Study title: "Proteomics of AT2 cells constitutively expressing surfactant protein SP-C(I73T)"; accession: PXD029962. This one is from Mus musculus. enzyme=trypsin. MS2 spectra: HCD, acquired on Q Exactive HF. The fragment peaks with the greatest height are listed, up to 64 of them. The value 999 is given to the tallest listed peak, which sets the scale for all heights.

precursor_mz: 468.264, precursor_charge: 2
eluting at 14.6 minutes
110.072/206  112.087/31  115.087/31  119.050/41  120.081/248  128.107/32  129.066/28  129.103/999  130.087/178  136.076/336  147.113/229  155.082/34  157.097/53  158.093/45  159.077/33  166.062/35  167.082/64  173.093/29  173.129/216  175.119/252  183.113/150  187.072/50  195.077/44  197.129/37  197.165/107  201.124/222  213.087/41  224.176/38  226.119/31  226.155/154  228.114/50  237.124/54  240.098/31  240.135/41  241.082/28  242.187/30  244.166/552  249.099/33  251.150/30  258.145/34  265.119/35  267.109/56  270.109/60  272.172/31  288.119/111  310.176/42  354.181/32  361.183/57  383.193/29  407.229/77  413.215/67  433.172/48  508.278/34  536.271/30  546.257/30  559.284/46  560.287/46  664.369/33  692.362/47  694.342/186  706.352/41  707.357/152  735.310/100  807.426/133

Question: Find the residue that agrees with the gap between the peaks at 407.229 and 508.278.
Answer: They sit 101.049 apart, and that matches threonine (T) (residue mass 101.048).

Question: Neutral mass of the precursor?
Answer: Applying (m/z − 1.00728) × 2 yields 934.513 Da.

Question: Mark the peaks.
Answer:
y1: 147.11
y2: 244.17
y3: 407.23
y4: 508.28
y6: 694.34
y7: 807.43
b2: 242.19
b6: 692.36
y1-H2O: 129.10
y1-NH3: 130.09
y2-H2O: 226.16
b2-H2O: 224.18
a6: 664.37
internal GET-H2O: 270.11
internal GET: 288.12
Imm-Y: 136.08

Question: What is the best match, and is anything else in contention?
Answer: KLGETYPK
Confidence in the match: secure